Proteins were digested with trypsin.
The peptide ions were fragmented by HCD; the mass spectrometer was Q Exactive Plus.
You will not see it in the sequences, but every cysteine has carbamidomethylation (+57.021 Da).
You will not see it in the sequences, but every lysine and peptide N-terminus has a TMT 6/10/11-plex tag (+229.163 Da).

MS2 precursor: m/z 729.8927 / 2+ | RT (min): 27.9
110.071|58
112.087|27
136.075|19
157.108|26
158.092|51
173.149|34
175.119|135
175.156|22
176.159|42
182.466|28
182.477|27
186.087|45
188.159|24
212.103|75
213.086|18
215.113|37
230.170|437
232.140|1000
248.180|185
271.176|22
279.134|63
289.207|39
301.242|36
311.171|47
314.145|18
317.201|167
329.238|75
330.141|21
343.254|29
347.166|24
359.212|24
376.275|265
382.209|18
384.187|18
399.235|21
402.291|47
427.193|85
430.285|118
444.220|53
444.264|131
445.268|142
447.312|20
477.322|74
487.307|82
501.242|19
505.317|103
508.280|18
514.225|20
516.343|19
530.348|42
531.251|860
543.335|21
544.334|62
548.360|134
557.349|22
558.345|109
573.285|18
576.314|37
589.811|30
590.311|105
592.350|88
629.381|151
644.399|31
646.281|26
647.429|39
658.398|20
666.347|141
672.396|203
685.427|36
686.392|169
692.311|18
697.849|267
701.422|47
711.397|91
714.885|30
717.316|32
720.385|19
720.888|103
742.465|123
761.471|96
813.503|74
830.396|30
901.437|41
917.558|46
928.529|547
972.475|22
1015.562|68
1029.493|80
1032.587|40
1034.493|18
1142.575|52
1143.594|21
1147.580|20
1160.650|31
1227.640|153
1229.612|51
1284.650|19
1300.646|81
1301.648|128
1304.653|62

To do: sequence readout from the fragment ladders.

Charge 2+ and m/z 729.8927 put the neutral mass of the precursor at 1457.771 Da.

y ladder, starting at 19.018 for water plus a proton, read from the C-terminus:
y1 175.119: +156.101 = R
y2 232.140: +57.021 = G
y3 347.166: +115.026 = D
y4 444.220: +97.054 = P
y5 531.251: +87.031 = S
y6 646.281: +115.030 = D
y7 717.316: +71.035 = A
y8 830.396: +113.080 = L/I
y9 901.437: +71.041 = A
y10 972.475: +71.038 = A
y11 1029.493: +57.018 = G
y12 1142.575: +113.082 = L/I
Gap between the last y ion and the whole peptide (MH+): 316.20 = S with the terminal +229.16

b series read N-terminus first; origin at a proton (1.007):
b1 317.201: +316.194 = S with the terminal +229.16
b2 430.285: +113.084 = L/I
b3 487.307: +57.022 = G
b4 558.345: +71.038 = A
b5 629.381: +71.036 = A
b6 742.465: +113.084 = L/I
b7 813.503: +71.038 = A
b8 928.529: +115.026 = D
b9 1015.562: +87.033 = S
b11 1227.640: +212.078 = perhaps D + P (order unknown)
Gap from the last b ion to MH+ - H2O: 213.13 = perhaps G + R, or N + V (order unknown)

The peptide matched here is SLGAALADSPDGR; its mass is calculated as 1457.768 Da. These steps cannot tell L from I.

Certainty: 99%
Identified fragments: imm. R-NH3 (112.087), y1-H2O (157.108), y1-NH3 (158.092), y1 (175.119), PD internal (213.086), y2-NH3 (215.113), intact tag (230.170), y2 (232.140), a1 (289.207), b1 (317.201), y3-NH3 (330.141), y3 (347.166), a2 (402.291), y4-NH3 (427.193), b2 (430.285), y4 (444.220), b3 (487.307), y5-NH3 (514.225), a4 (530.348), y5 (531.251), b4 (558.345), b5 (629.381), y6 (646.281), y7 (717.316), parent-H2O(2+) (720.888), b6 (742.465), b7 (813.503), y8 (830.396), y9 (901.437), b8 (928.529), y10 (972.475), b9 (1015.562), y11 (1029.493), y12 (1142.575), b11 (1227.640)